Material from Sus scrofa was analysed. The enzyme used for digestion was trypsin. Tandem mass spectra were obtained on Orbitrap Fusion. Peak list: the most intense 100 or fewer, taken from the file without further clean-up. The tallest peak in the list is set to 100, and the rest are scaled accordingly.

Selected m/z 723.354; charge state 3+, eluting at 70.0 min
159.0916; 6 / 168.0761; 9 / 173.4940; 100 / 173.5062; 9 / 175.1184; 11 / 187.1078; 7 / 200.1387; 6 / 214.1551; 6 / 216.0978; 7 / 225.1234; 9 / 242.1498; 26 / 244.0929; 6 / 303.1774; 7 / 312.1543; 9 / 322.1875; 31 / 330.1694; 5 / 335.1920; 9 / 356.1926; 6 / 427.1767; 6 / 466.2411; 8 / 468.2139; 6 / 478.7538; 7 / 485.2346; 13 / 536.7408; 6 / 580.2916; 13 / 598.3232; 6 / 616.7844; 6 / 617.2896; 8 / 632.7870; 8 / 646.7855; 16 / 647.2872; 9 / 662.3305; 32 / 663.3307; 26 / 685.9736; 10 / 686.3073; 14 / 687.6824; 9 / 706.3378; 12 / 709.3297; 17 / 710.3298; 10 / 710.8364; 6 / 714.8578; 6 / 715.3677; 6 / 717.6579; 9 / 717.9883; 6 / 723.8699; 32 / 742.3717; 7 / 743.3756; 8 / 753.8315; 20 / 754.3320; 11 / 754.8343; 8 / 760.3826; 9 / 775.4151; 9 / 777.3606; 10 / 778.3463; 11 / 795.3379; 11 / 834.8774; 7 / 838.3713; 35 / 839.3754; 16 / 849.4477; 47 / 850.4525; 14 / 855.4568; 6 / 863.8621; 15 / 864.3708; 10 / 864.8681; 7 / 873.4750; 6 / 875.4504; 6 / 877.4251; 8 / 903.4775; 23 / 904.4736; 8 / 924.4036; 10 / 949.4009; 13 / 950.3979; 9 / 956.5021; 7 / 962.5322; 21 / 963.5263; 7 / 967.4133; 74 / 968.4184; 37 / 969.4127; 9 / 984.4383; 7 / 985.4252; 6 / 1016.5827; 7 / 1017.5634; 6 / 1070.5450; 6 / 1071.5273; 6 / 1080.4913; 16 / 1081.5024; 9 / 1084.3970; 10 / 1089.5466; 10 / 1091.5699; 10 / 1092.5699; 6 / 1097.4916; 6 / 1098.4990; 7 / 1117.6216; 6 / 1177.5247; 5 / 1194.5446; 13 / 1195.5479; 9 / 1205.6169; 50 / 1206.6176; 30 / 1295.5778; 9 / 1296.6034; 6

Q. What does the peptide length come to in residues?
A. 19 residues.

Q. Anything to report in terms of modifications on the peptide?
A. No, none.

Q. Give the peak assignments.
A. y1 +R = 175.1184 | y2 +Q = 303.1774 | y3 +Y = 466.2411 | y4 +N = 580.2916 | y5 +E = 709.3297 | y6 +E = 838.3713 | y7 +E = 967.4133 | y8 +I = 1080.4913 | y9 +N = 1194.5446 | y10 +T = 1295.5778 | b2 +QL = 242.1498 | b8 = 760.3826 | b9 +L = 873.4750 | y7-H2O = 949.4009 | y9-NH3 = 1177.5247 | b2-NH3 = 225.1234 | b3-NH3 = 312.1543 | b5-H2O = 485.2346 | b8-H2O = 742.3717 | b9-H2O = 855.4568 | b10-H2O = 956.5021 | b11-H2O = 1070.5450 | b11-NH3 = 1071.5273 | a2 = 214.1551 | y5 M+1 = 710.3298 | y6 M+1 = 839.3754 | y7-H2O M+1 = 950.3979 | y7 M+1 = 968.4184 | y8 M+1 = 1081.5024 | y9 M+1 = 1195.5479

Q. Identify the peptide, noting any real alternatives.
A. QLSSSVTGLTNIEEENYQR, 0.99

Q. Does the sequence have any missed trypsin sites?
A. No.

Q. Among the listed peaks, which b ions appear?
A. b2, b8 and b9.

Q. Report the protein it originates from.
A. Ras GTPase-activating-like protein IQGAP1 (ZNF774, A0A8D1QUC7), residues 530 to 548; number of other genes with the same peptide: 5.

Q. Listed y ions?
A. y1, y2, y3, y4, y5, y6, y7, y8, y9 and y10.